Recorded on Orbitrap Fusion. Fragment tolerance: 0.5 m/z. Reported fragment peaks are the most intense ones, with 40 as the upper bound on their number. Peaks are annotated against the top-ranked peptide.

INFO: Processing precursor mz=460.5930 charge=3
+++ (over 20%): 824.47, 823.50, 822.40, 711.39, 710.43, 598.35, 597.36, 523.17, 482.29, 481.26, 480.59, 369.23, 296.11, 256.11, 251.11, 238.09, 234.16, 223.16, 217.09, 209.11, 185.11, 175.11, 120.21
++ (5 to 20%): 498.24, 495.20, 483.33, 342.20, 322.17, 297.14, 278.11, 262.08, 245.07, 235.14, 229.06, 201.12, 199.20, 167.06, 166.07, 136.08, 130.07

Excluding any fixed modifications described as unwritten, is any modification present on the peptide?
Yes, the peptide carries a heavy SILAC label on R12.

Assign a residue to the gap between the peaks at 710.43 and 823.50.
Observed difference: 113.07. Matching residue: leucine or isoleucine (L/I). Residue mass: 113.08.

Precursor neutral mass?
Computed: 1378.757 Da. Method: (m/z − 1.00728) × 3.

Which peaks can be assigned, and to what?
mz,ion
120.21,F immonium
167.06,y1-H2O
185.11,y1
234.16,a2
238.09,y2-H2O
245.07,b2-NH3
256.11,y2
262.08,b2
369.23,y3
481.26,y8²⁺
482.29,y4
483.33,y4 M+1
597.36,y5
710.43,y6
711.39,y6 M+1
823.50,y7
824.47,y7 M+1

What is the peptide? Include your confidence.
NFSAHLLDLLAR[+10.0083]
Estimated probability: 99%
Other candidates: none close